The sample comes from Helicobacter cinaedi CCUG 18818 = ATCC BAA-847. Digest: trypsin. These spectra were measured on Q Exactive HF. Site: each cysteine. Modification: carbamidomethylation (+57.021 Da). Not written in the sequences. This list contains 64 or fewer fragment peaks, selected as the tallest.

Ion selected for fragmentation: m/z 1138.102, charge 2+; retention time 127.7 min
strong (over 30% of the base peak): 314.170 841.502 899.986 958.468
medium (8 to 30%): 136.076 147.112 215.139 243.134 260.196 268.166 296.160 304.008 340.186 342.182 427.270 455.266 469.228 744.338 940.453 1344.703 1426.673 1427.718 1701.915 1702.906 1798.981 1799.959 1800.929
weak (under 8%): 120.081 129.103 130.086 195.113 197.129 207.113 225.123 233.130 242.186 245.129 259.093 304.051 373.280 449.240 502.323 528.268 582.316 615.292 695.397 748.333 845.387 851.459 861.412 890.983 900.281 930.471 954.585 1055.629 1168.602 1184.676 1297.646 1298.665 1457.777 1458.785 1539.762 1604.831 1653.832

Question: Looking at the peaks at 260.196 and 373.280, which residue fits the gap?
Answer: A difference of 113.084 is observed; it matches leucine or isoleucine (L/I), residue mass 113.084.

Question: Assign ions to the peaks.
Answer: {"899.986": "y15++", "314.170": "b3", "841.502": "y7", "136.076": "imm(Y)", "243.134": "b2", "469.228": "int(PLEE)", "260.196": "y2", "1344.703": "y11", "340.186": "int(PLE)", "455.266": "int(PPFI)", "296.160": "b3-H2O", "215.139": "a2", "1702.906": "y14 iso1", "342.182": "int(PPF)", "147.112": "y1", "744.338": "int(PPFICE)", "1701.915": "y14", "851.459": "y14++", "245.129": "int(PF)", "1458.785": "y12 iso1", "582.316": "int(PLEEI)", "129.103": "y1-H2O", "1055.629": "y9", "695.397": "int(PLEEIL)", "502.323": "y4", "1457.777": "y12", "120.081": "imm(F)", "373.280": "y3", "259.093": "int(EE)", "1184.676": "y10", "130.086": "y1-NH3", "615.292": "int(PPFIC)", "195.113": "int(PP)", "890.983": "y15-H2O++", "225.123": "b2-H2O", "242.186": "y2-H2O", "748.333": "int(PFICET)", "954.585": "y8"}

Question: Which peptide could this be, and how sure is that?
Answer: ELAYPPFICETLPLEEILK
Confidence: 0.99
Other possibilities: none

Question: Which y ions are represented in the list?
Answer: y1, y2, y3, y4, y7, y8, y9, y10, y11, y12, y14 and y15.

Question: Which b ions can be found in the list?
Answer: b2 and b3.

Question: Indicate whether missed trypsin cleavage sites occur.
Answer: Missed cleavages: none.

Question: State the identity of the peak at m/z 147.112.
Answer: You are looking at y1 at m/z 147.112, which corresponds to the last residue (K), charge 1+.